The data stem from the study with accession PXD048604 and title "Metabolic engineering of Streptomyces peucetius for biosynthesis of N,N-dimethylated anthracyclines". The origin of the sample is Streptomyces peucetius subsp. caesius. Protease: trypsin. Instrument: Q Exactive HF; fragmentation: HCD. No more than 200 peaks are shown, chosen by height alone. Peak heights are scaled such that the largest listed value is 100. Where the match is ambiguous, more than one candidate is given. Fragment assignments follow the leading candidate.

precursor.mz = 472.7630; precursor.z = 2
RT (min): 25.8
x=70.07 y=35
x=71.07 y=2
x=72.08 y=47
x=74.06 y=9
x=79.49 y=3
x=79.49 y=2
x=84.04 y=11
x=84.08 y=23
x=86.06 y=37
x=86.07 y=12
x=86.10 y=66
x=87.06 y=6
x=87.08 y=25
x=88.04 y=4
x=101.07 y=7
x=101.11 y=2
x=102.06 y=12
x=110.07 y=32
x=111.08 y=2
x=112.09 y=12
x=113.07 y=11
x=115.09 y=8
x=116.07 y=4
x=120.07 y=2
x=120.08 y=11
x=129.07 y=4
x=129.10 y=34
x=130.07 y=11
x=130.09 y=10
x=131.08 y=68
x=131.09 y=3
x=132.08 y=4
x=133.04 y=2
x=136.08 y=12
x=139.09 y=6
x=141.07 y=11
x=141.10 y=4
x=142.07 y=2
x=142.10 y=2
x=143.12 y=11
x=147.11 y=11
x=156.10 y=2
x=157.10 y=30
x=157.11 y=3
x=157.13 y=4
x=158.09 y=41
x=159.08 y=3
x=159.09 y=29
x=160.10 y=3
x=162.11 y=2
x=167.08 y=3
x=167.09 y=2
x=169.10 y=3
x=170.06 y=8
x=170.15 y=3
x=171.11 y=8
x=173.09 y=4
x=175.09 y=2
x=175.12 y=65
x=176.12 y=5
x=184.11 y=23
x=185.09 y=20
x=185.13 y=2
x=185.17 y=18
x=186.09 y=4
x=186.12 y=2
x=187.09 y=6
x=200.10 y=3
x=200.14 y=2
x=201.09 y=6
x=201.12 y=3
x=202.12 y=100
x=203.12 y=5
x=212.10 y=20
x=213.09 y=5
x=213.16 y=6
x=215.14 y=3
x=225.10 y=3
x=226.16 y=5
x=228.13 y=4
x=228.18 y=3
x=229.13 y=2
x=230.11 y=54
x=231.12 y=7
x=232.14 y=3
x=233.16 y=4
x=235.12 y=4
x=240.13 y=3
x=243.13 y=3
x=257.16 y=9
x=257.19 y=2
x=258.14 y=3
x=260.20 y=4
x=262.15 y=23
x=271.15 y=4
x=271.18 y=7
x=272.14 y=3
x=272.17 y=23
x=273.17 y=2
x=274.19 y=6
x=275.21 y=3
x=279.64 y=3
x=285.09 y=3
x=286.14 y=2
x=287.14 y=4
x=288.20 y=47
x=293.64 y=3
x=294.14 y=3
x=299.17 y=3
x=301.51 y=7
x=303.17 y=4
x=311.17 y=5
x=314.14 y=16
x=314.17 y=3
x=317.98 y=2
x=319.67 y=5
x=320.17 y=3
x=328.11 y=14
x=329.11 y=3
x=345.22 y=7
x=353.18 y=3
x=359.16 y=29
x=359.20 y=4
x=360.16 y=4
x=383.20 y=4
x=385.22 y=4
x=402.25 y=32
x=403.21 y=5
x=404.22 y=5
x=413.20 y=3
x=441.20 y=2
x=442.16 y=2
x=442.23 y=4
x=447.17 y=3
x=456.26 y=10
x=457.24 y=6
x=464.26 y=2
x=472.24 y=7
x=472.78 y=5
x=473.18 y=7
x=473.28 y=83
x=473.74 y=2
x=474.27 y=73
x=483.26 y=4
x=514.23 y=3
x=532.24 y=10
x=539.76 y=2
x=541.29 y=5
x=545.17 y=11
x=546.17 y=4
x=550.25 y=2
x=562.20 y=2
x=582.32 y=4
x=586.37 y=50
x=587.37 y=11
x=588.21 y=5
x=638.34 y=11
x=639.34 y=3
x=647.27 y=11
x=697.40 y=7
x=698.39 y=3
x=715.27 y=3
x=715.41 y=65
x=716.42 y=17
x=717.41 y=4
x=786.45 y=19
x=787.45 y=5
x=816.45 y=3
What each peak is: y1 +R (175.12), y2 +V (274.19), y3 +A (345.22), y4 +G (402.25), y6 +LA (586.37), y7 +E (715.41), y8 +A (786.45), b1 +(cam)-T (159.08), b2 +A (230.11), b3 +E (359.16), y1-H2O (157.11), y1-NH3 (158.09), y2-NH3 (257.16), y4-NH3 (385.22), y5-NH3 (456.26), y7-H2O (697.40), b2-H2O (212.10), a1 (131.08), a2 (202.12), internal AG-CO (101.07), internal AG (129.07), internal AV-CO (143.12), internal LA-CO (157.13), internal AV (171.11), internal AE-CO (173.09), internal LA (185.13), internal AGA (200.10), internal AE (201.09), internal EL-CO (215.14), internal GAV (228.13), internal EL (243.13), internal AGAV (299.17), internal AEL (314.17), immonium V (72.08), immonium T (74.06), immonium E-H2O (84.04), immonium L/I (86.10), immonium E (102.06), immonium R-NH3 (112.09), y1 iso1 (176.12), a2 iso1 (203.12), b2 iso1 (231.12), b3 iso1 (360.16), y6 iso1 (587.37), y7-H2O iso1 (698.39), y7 iso1 (716.42), y8 iso1 (787.45)
Proposed peptides:
  (cam)-TAELAGAVR - strong, 85%
PTMs: carbamidomethylation on the N-terminus | Matched intensity: 46% | Bonds covered: 7 of 8 | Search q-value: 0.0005 | Source protein: Dihydrolipoamide acetyltransferase component of pyruvate dehydrogenase complex (sucB, A0ABY6I6W8) | Position in protein: 495-503 | Measured neutral mass: 943.511 Da | Stretches of unproven order: L4-A5